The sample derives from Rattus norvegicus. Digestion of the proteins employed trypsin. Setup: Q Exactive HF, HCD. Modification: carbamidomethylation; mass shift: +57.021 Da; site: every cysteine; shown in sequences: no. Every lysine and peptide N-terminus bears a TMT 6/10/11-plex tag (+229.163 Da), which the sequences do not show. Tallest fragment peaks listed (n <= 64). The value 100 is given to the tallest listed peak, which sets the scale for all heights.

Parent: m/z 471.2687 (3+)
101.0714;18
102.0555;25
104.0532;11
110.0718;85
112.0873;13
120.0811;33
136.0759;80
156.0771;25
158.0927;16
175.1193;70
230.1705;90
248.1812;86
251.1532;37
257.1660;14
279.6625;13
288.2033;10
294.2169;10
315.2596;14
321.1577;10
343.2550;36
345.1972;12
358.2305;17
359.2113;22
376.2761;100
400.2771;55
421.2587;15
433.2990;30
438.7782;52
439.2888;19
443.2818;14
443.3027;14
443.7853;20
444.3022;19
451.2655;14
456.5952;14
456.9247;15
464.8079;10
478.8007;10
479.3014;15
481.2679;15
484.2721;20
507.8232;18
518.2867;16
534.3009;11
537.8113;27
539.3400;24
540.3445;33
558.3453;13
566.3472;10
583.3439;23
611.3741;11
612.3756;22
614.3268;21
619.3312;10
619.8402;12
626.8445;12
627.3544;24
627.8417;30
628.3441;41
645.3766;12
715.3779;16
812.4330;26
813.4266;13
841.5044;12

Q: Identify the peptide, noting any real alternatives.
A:
1. DRVPTYLYR (very strong, 99%)

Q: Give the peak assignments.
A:
imm R-NH3	112.0873
imm Y	136.0759
y1-NH3	158.0927
y1	175.1193
cleaved tag	230.1705
b2^2	251.1532
y2-NH3	321.1577
b1	345.1972
y3	451.2655
b6^2	481.2679
b2-NH3	484.2721
y8^2	534.3009
b7^2	537.8113
b3-NH3	583.3439
y4	614.3268
y5	715.3779
y6	812.4330

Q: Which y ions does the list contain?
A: y1, y3, y4, y5, y6 and y8.

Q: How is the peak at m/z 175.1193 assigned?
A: The m/z 175.1193 peak is y1, meaning the last residue (R), charge 1+.